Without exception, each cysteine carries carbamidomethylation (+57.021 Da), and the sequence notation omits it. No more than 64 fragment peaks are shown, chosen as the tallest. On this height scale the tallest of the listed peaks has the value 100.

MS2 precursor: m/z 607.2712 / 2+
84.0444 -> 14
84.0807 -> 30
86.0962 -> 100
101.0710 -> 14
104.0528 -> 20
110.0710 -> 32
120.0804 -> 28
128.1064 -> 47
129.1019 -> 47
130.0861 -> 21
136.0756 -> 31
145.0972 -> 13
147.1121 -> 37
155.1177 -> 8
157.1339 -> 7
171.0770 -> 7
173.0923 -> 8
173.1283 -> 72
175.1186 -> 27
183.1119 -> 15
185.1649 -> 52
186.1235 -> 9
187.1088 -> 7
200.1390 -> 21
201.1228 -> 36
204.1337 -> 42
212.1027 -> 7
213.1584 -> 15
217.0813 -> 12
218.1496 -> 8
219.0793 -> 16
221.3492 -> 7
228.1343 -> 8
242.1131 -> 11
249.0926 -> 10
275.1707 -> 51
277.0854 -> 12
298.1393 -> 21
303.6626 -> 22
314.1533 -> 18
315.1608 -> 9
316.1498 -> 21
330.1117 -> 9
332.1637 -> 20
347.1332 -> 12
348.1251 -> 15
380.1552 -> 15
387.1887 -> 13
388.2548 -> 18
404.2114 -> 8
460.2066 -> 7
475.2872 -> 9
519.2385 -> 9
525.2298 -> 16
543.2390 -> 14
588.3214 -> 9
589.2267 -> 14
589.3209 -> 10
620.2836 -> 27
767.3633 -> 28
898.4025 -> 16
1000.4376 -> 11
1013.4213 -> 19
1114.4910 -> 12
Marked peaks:
84.04	imm. E-H2O
84.08	imm. K-NH3
101.07	imm. Q
104.05	imm. M
120.08	imm. F
129.10	y1-H2O
130.09	y1-NH3
147.11	y1
173.13	a2
183.11	b2-H2O
201.12	b2
298.14	b3-H2O
316.15	b3
387.19	y3-NH3
404.21	y3
519.24	y4
620.28	y5
767.36	y6
898.40	y7
1013.42	y8
Candidate peptides: {"VTDMFTDQEK": "99%"}
Calculated mass: 1212.5333 Da; Mass error: -4.5 ppm; Protein: Coiled-coil domain-containing protein 90B, mitochondrial (CCDC90B, Q9GZT6); Position in protein: 177-186; Organism: Homo sapiens; Residues whose order the peaks leave open: V1-T2, Q8-E9

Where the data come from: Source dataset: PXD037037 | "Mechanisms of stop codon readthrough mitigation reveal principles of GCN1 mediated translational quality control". Organisms in this study: Caenorhabditis elegans and Homo sapiens. The digestion used trypsin. Measured on Q Exactive HF (HCD).